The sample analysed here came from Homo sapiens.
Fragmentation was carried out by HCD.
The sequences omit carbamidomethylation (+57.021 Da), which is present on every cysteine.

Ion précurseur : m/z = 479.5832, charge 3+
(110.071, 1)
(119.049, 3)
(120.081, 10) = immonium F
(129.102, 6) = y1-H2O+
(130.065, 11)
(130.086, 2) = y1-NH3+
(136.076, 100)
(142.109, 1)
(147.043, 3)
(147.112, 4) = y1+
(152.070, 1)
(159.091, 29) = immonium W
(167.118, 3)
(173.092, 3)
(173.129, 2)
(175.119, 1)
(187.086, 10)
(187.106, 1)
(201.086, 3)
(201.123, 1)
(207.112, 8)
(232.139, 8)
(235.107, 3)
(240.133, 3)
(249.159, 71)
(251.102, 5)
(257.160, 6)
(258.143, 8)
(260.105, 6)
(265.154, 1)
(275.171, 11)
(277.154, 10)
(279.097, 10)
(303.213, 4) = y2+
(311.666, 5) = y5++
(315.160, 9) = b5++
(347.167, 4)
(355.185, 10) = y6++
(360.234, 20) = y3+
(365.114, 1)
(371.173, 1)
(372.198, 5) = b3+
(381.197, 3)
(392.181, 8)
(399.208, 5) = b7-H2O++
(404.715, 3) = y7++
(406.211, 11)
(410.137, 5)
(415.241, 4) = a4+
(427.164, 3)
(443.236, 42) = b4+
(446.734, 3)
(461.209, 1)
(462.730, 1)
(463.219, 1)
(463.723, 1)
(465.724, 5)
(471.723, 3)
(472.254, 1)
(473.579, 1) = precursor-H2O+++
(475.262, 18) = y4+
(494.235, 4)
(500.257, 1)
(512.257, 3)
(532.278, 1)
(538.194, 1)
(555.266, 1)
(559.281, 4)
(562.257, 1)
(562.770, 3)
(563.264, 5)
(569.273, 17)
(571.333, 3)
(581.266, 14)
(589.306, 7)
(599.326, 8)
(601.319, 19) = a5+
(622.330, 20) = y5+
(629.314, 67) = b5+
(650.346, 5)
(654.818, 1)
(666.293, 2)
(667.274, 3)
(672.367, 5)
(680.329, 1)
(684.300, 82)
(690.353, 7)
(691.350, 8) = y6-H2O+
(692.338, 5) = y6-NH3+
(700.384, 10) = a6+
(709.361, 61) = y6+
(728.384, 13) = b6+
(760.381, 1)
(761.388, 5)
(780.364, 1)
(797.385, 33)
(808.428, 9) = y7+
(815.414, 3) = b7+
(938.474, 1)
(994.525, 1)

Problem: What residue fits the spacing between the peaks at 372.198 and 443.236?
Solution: Peak-to-peak difference 71.038; matches alanine (A), residue mass 71.037.

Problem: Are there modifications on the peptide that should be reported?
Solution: No, nothing to report.

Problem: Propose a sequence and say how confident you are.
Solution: RNTAWVSFDGRK
Conf.: 99%

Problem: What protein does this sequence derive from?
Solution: NAD kinase (NADK, O95544), residues 375 to 386.

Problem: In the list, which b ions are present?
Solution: b3, b4, b5, b6 and b7.

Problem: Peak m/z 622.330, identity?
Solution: m/z 622.330 is due to y5+, that is, the last 5 residues (FDGRK), charge 1+.

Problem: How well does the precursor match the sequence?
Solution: The calculated m/z comes out at 479.5846, for an error of -3.0 ppm.